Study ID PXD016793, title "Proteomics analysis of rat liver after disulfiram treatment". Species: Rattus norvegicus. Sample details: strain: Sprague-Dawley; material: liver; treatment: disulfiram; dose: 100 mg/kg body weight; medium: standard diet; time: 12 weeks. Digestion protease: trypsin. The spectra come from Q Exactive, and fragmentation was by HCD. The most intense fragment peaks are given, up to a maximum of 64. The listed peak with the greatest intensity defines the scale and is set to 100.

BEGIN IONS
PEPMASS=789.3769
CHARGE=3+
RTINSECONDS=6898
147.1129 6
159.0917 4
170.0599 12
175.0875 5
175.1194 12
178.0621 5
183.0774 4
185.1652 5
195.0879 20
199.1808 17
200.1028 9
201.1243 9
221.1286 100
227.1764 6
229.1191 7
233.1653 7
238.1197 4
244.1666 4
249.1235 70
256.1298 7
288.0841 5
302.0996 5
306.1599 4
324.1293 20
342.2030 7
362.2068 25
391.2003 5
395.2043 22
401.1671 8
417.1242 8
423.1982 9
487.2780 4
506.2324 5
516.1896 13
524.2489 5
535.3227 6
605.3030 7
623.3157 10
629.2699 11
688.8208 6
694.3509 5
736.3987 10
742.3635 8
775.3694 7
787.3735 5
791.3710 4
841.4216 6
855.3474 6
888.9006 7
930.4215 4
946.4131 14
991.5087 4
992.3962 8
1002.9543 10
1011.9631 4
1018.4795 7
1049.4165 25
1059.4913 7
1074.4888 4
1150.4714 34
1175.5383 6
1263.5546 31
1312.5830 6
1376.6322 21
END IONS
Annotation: 175.1194 y1 +R, 395.2043 y3 +GY, 855.3474 y7, 992.3962 y8 +H, 1049.4165 y9 +G, 1150.4714 y10 +T, 1263.5546 y11 +I, 1376.6322 y12 +I, 688.8208 y12++, 888.9006 y16++, 946.4131 y17++ +D, 1002.9543 y18++ +L, 1059.4913 y19++ +L, 249.1235 b2 +TF, 362.2068 b3 +L, 221.1286 a2, 195.0879 int(GH), 199.1808 int(LL-CO), 201.1243 int(LD-CO), 227.1764 int(LL), 229.1191 int(LD), 288.0841 int(DGD), 302.0996 int(GDE), 342.2030 int(LLD), 401.1671 int(LDGD), 417.1242 int(DGDE)
Top hit: TFLLDGDEVIITGHC(cam)QGDGYR
Match probability: 0.99
Monoisotopic mass: 2365.1009 Da
Error: +3.4 ppm
Matched intensity: 66%
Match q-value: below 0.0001
Protein's organism: Rattus norvegicus
Observed mass: 2365.109 Da
Order not fixed by the main ion series: T1-F2, G6-V9, C15-D18, G19-Y20